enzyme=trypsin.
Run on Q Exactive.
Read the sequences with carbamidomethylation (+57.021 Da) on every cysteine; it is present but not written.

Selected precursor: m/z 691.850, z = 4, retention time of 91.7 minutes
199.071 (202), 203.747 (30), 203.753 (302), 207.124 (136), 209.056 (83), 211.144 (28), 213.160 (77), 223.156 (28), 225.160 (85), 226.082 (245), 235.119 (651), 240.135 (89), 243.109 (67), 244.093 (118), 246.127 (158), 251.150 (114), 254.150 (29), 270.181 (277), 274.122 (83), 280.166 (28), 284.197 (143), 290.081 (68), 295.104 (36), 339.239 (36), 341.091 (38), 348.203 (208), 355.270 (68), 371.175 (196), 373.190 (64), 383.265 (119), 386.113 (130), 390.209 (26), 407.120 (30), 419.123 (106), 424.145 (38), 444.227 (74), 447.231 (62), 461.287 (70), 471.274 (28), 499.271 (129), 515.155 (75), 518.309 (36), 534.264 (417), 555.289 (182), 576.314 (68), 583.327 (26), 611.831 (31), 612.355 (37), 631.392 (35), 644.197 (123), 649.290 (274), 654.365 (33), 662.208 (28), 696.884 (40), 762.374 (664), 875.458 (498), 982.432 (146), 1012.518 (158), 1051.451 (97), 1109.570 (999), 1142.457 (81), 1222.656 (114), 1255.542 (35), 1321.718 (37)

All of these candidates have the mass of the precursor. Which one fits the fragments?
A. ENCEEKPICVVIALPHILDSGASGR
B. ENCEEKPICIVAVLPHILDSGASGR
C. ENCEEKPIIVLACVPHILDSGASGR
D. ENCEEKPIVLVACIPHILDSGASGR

The answer is B. b and y ion matches: 13 for A, 15 for B, 11 for C and 13 for D.

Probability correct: 99%
Marked peaks:
- internal-PH-28, 207.12
- internal-PI, 211.14
- internal-IV, 213.16
- internal-HI-28, 223.16
- b2-18, 226.08
- internal-PH, 235.12
- b2, 244.09
- internal-IC-28, 246.13
- internal-HI, 251.15
- internal-VAV, 270.18
- internal-IC, 274.12
- internal-IVA, 284.20
- internal-CE, 290.08
- internal-KPI, 339.24
- internal-LPH, 348.20
- internal-PIC, 371.18
- internal-CIV, 373.19
- internal-IVAV, 383.27
- b3-18, 386.11
- y4, 390.21
- internal-CEE, 419.12
- internal-CIVA, 444.23
- y5, 447.23
- internal-LPHI, 461.29
- internal-KPIC, 499.27
- b4-18, 515.16
- y6, 534.26
- y11^2, 555.29
- internal-PHILD, 576.31
- internal-PICIV, 583.33
- y12^2, 611.83
- b5-18, 644.20
- y7, 649.29
- internal-PICIVA, 654.37
- b5, 662.21
- y14^2, 696.88
- y8, 762.37
- y9, 875.46
- b8-18, 982.43
- y10, 1012.52
- y11, 1109.57
- b9-18, 1142.46
- y12, 1222.66
- b10-18, 1255.54
- y13, 1321.72